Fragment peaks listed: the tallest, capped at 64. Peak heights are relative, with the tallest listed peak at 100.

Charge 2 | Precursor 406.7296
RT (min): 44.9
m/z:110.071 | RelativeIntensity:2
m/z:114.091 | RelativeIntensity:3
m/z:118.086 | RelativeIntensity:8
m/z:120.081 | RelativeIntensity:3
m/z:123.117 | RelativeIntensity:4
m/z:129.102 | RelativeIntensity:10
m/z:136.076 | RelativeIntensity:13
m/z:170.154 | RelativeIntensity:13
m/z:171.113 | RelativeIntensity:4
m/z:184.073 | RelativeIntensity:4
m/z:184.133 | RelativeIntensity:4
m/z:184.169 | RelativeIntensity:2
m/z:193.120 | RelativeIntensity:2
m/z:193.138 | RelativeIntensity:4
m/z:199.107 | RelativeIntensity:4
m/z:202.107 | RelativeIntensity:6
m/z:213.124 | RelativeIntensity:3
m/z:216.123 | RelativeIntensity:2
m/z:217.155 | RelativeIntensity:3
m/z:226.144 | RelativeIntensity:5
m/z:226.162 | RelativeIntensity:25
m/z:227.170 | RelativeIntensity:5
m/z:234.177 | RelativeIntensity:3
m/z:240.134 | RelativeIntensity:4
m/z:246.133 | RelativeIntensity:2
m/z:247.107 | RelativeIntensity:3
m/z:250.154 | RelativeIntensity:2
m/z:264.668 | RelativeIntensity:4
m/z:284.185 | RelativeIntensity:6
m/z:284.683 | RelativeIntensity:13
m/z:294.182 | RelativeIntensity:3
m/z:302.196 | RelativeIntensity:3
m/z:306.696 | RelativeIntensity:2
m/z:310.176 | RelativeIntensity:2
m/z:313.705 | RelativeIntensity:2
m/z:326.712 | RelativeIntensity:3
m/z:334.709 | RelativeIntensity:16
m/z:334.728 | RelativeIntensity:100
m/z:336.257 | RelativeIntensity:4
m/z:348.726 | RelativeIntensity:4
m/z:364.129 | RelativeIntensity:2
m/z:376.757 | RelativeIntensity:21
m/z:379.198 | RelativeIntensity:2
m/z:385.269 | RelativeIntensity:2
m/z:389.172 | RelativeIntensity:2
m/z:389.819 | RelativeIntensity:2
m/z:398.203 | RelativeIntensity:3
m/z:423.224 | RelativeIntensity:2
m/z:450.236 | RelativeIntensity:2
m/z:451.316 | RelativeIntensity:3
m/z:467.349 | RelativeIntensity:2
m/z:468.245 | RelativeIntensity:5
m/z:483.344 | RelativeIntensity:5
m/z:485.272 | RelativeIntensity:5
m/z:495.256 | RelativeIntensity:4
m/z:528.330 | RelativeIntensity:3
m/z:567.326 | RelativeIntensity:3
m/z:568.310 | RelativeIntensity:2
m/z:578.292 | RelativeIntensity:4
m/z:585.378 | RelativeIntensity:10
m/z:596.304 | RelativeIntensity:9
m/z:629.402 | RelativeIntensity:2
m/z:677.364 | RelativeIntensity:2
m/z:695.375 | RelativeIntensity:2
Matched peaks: 118.09 [y_1], 217.16 [y_2], 199.11 [b_2], 468.25 [b_5], 596.30 [b_6], 695.38 [b_7], 379.20 [b_4-H2O], 450.24 [b_5-H2O], 578.29 [b_6-H2O], 677.36 [b_7-H2O], 171.11 [a_2], 568.31 [a_6]
Best hit: TPPTAQVV
Reliability: 0.90
PTMs: none; Calculated mass: 811.4440 Da; Mass error: +0.8 ppm; Explained intensity: 11%; Cleavages seen: 4 of 7; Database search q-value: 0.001; Taxon: Homo sapiens; Precursor neutral mass: 811.445 Da

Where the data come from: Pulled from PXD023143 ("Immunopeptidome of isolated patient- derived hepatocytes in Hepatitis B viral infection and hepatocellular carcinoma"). The sample material stems from Homo sapiens. Conditions of this sample: extract: HLA-I bound peptides (immunoprecipitation). These are peptides measured without any protease digest. Acquisition details: instrument Orbitrap Fusion Lumos, fragmentation HCD.